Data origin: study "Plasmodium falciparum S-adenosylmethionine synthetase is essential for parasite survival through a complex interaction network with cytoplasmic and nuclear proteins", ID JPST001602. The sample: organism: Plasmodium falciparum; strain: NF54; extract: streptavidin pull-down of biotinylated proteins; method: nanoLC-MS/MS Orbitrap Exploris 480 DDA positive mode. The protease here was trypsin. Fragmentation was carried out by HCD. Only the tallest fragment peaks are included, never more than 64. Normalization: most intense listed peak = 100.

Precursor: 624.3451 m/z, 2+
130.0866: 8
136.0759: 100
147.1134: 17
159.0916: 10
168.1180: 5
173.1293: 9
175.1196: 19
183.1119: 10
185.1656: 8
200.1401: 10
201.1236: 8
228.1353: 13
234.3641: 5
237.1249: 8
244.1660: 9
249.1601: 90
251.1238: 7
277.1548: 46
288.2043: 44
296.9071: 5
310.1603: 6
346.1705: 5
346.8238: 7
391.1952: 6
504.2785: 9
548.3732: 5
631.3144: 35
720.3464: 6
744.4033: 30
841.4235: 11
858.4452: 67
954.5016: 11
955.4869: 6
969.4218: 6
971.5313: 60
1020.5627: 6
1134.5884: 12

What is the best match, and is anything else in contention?
LYLNINNDIR
Match probability: 99%
Also possible: n/a

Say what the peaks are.
| m/z | ion |
|---|---|
| 136.0759 | Imm-Y |
| 175.1196 | y1 |
| 200.1401 | int. LN-CO |
| 228.1353 | int. LN |
| 249.1601 | a2 |
| 277.1548 | b2 |
| 288.2043 | y2 |
| 504.2785 | b4 |
| 631.3144 | y5 |
| 744.4033 | y6 |
| 841.4235 | y7-NH3 |
| 858.4452 | y7 |
| 954.5016 | y8-NH3 |
| 971.5313 | y8 |
| 1134.5884 | y9 |